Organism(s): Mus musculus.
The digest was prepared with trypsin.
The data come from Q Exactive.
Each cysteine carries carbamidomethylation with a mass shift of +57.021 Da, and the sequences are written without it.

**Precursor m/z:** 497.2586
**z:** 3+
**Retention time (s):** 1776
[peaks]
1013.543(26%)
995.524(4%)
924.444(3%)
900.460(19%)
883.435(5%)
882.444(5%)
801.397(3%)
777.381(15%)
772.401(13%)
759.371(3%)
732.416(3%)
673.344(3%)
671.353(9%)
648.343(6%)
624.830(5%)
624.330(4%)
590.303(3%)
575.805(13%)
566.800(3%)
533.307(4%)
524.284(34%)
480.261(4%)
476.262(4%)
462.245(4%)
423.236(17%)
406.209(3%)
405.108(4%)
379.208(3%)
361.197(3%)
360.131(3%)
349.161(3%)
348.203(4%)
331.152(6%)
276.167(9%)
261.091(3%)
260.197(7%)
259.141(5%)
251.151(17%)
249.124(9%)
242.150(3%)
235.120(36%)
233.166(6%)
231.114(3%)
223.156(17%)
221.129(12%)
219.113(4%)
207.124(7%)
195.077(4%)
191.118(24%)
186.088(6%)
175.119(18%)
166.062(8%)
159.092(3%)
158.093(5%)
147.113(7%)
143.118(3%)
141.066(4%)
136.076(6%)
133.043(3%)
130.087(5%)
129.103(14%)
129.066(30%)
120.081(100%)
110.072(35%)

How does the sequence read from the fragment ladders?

Since the precursor at m/z 497.2586 has charge 3+, its neutral mass is 1488.754 Da.

y series, read from the C-terminus, beginning at water plus a proton (19.018):
y1 175.119: +156.101 = R
y2 276.167: +101.048 = T
y3 423.236: +147.069 = F
y4 524.284: +101.048 = T
y5 671.353: +147.069 = F
y6 772.401: +101.048 = T
y7 900.460: +128.059 = Q
y8 1013.543: +113.083 = L/I
Going from the last y ion to the whole peptide (MH+): 476.22 = a gap, left open

b ladder (N-terminus first), start = proton (1.007):
b(n) 129.066: +128.059 = a gap that fits Q, or A + G (order open)
b(n) 590.303: +461.237 = a gap, left open

Between the cleavages of b 129.066 and y 1013.543, by the precursor mass: 348.16 = a gap, left open

That gives [gap 128.059][gap 348.16]LQTFTFTR; these steps do not settle the rest. Any L could be I.

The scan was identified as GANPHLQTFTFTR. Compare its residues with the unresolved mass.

The gap of 128.059 is GA, calculated 128.059.
The gap of 348.16 is NPH, calculated 348.155.
Calculated mass 1488.747 Da; observed 1488.754 Da.

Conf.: 99%
Peaks accounted for: 175.119 [y1 +R], 276.167 [y2 +T], 423.236 [y3 +F], 524.284 [y4 +T], 671.353 [y5 +F], 772.401 [y6 +T], 900.460 [y7 +Q], 1013.543 [y8 +L], 575.805 [y9(2+) +H], 624.330 [y10(2+) +P], 129.066 [b2 +GA], 590.303 [b6], 158.093 [y1-NH3], 259.141 [y2-NH3], 406.209 [y3-NH3], 882.444 [y7-H2O], 883.435 [y7-NH3], 995.524 [y8-H2O], 566.800 [y9-H2O(2+)], 801.397 [b8-H2O], 186.088 [int(AN)], 207.124 [int(PH-CO)], 221.129 [int(TF-CO)], 223.156 [int(HL-CO)], 231.114 [int(TF-H2O)], 235.120 [int(PH)], 242.150 [int(LQ)], 249.124 [int(TF)], 251.151 [int(HL)], 348.203 [int(PHL)], 349.161 [int(NPH)], 379.208 [int(HLQ)], 462.245 [int(NPHL)], 476.262 [int(PHLQ)], 480.261 [int(HLQT)], 110.072 [immonium H], 120.081 [immonium F], 624.830 [y10(2+) iso1]